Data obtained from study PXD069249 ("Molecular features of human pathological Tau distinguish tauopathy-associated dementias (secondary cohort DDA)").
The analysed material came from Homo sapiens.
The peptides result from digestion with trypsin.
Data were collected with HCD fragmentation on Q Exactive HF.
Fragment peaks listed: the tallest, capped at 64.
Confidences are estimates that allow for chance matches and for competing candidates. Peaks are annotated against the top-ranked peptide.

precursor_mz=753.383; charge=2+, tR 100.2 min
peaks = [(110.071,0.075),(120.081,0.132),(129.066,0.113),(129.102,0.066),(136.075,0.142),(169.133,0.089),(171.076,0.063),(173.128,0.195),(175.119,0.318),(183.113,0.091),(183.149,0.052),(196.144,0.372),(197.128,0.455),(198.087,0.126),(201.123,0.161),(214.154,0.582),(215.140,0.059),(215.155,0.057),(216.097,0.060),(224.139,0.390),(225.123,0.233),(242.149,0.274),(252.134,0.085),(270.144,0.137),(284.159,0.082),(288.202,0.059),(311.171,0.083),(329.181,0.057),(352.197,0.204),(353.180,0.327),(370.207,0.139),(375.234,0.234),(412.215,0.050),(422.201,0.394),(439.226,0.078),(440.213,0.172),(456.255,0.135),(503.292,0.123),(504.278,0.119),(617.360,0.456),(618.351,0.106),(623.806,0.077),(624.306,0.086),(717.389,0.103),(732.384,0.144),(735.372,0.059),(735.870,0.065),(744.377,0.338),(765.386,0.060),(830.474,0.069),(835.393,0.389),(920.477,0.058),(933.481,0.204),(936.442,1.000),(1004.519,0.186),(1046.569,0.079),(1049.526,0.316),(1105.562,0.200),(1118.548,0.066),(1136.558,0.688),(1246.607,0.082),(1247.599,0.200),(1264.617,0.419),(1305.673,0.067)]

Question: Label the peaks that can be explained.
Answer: 175.119: y1 | 288.202: y2 | 375.234: y3 | 504.278: y4 | 617.360: y5 | 732.384: y6 | 835.393: y7 | 936.442: y8 | 1049.526: y9 | 1136.558: y10 | 1264.617: y11 | 242.149: b2 | 370.207: b3 | 1118.548: y10-H2O | 1246.607: y11-H2O | 1247.599: y11-NH3 | 623.806: y11-H2O^2 | 224.139: b2-H2O | 225.123: b2-NH3 | 352.197: b3-H2O | 353.180: b3-NH3 | 439.226: b4-H2O | 440.213: b4-NH3 | 214.154: a2 | 744.377: precursor-H2O^2 | 197.128: internal LT-H2O | 198.087: internal QS-H2O | 215.140: internal LT | 216.097: internal QS | 311.171: internal LQS-H2O | 329.181: internal LQS | 624.306: y11-H2O^2 M+1

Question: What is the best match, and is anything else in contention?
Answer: QLQSLTCDLESLR [0.99]
Likely interfering peptide: VTSLTACLVDQSLR/2 at m/z 753.40, with 201.123: b2 | 503.292: y4 | 717.389: y6 | 830.474: y7 | 933.481: y8 | 1004.519: y9 | 1105.562: y10 | 1305.673: y12